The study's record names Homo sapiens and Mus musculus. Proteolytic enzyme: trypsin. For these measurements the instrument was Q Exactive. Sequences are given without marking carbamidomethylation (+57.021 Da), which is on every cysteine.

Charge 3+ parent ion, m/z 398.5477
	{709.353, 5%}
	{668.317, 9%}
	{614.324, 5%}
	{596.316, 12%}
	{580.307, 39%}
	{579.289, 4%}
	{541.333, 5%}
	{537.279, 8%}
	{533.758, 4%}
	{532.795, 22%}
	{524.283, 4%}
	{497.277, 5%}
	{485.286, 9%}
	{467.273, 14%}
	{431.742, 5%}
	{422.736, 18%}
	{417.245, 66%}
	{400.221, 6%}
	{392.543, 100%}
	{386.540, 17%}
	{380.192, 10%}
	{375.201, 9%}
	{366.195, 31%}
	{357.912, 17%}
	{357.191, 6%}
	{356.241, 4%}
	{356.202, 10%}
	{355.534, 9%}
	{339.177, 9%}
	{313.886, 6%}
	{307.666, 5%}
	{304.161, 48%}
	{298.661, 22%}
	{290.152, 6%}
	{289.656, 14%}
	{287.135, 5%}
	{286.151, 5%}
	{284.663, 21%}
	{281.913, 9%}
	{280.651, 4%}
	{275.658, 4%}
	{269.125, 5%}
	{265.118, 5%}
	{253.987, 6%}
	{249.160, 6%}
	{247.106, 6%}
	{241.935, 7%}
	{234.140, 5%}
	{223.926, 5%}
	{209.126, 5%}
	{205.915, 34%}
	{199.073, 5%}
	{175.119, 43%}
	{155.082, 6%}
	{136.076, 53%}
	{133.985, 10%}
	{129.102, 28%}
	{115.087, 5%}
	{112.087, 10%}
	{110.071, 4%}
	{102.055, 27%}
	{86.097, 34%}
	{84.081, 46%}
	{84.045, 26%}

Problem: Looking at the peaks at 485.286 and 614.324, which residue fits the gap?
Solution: Observed difference: 129.038. Matching residue: glutamate (E). Residue mass: 129.043.

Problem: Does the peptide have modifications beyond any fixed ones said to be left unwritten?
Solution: No modification to report.

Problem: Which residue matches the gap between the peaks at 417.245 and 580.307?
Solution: They sit 163.062 apart, and that matches tyrosine (Y) (residue mass 163.063).

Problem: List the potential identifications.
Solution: EARKEYLER
How sure: almost certain, 99%
Next best: none

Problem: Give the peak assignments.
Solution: 175.119 y1 | 304.161 y2 | 417.245 y3 | 209.126 y3(2+) | 580.307 y4 | 709.353 y5 | 497.277 y7(2+) | 532.795 y8(2+) | 355.534 y8(3+) | 357.191 b3 | 485.286 b4 | 614.324 b5 | 307.666 b5(2+) | 286.151 y2-H2O | 287.135 y2-NH3 | 400.221 y3-NH3 | 524.283 y8-NH3(2+) | 339.177 b3-H2O | 467.273 b4-H2O | 234.140 b4-H2O(2+) | 596.316 b5-H2O | 298.661 b5-H2O(2+) | 380.192 b6-H2O(2+) | 102.055 a1 | 392.543 prec-H2O(3+) | 356.241 int(ARK) | 84.045 E-H2O immonium | 84.081 K-NH3 immonium | 86.097 L/I immonium | 112.087 R-NH3 immonium | 136.076 Y immonium